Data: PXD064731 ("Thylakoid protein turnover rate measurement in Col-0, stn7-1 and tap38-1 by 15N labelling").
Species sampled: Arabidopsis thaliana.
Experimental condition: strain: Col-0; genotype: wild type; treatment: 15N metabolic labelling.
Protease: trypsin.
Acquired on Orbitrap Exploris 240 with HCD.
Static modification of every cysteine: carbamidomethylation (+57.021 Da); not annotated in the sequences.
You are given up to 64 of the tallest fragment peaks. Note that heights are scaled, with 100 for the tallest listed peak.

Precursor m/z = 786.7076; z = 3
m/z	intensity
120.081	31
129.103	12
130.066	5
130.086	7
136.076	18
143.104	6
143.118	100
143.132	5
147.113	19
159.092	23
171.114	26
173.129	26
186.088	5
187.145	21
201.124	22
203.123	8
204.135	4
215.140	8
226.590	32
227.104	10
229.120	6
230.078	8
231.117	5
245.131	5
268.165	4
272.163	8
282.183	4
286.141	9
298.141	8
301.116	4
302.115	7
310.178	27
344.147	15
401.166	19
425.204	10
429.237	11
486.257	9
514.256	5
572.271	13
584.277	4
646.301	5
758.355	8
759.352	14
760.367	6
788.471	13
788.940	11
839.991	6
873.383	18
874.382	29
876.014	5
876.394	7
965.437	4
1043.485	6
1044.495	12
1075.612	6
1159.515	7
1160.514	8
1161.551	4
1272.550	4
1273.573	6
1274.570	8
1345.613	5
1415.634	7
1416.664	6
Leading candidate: GIDDIMVSLAANDGIDWFDYK (0.99)
Mods: none | Precursor mass error: +5.3 ppm | Residues whose order the peaks leave open: G1-I2, M6-A11, N12-D13, G14-I15
Matched peaks: 147.11 (y1), 310.18 (y2), 425.20 (y3), 572.27 (y4), 758.36 (y5), 873.38 (y6), 1043.49 (y8), 1272.55 (y10), 171.11 (b2), 286.14 (b3), 401.17 (b4), 514.26 (b5), 129.10 (y1-H2O), 130.09 (y1-NH3), 143.12 (a2), 486.26 (a5), 173.13 (internal SL-CO), 186.09 (internal AN), 201.12 (internal SL), 203.12 (internal MV-CO), 229.12 (internal ID), 230.08 (internal ND), 231.12 (internal MV), 245.13 (internal IM), 272.16 (internal SLA), 301.12 (internal AND), 302.12 (internal DW), 344.15 (internal IDD), 120.08 (imm. F), 136.08 (imm. Y), 159.09 (imm. W)